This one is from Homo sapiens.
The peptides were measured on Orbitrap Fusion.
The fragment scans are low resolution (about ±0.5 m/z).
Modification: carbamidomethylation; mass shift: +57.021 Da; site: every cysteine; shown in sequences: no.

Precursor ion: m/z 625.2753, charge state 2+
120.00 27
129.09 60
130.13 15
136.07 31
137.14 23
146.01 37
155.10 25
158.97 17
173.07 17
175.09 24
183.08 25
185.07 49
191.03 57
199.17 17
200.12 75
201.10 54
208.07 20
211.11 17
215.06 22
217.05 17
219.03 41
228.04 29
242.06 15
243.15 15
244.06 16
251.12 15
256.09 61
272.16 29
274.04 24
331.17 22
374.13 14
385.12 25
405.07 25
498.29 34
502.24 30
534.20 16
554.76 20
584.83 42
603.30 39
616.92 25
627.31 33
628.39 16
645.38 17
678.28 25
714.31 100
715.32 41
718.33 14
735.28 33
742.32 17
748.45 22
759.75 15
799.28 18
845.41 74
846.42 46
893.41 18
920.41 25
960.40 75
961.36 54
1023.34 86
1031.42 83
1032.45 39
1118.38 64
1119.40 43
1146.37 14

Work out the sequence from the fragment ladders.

The precursor ion (m/z 625.2753, charge 2+) has a neutral mass of 1248.536 Da.

The y ions, taken from the C-terminus, build up from water plus a proton (19.018):
y(n) 185.07: +166.05 = an unresolved gap
y(n) 256.09: +71.02 = A
y(n) 385.12: +129.03 = E
y(n) 498.29: +113.17 = L/I
y(n) 627.31: +129.02 = E
y(n) 714.31: +87.00 = S
y(n) 845.41: +131.10 = M
y(n) 960.40: +114.99 = D
y(n) 1031.42: +71.02 = A
y(n) 1118.38: +86.96 = S
From the final y ion to the full peptide (MH+): 131.16 = M

b ions in order from the N-terminus, measured from a proton (1.007):
b2 219.03: +218.02 = a mass that would fit A + F, or A + M(+15.99), or M + S
b(n) 405.07: +186.04 = a mass that would fit W, or A + D, or E + G, or S + V

Together the steps give MSADMSELEA(166.05 Da), with each open stretch written as its mass. L = Leu or Ile.

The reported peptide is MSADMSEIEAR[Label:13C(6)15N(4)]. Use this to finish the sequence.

166.05 Da is R[Label:13C(6)15N(4)], whose residues add up to 166.109.
Total: 1248.535 Da calculated, 1248.536 Da from the precursor.

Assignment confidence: high
Marked peaks: 185.07 is y1 | 256.09 is y2 | 385.12 is y3 | 498.29 is y4 | 627.31 is y5 | 714.31 is y6 | 845.41 is y7 | 960.40 is y8 | 1031.42 is y9 | 1118.38 is y10 | 219.03 is b2 | 405.07 is b4 | 272.16 is b3-H2O | 191.03 is a2 | 628.39 is y5 M+1 | 715.32 is y6 M+1 | 846.42 is y7 M+1 | 961.36 is y8 M+1 | 1032.45 is y9 M+1 | 1119.40 is y10 M+1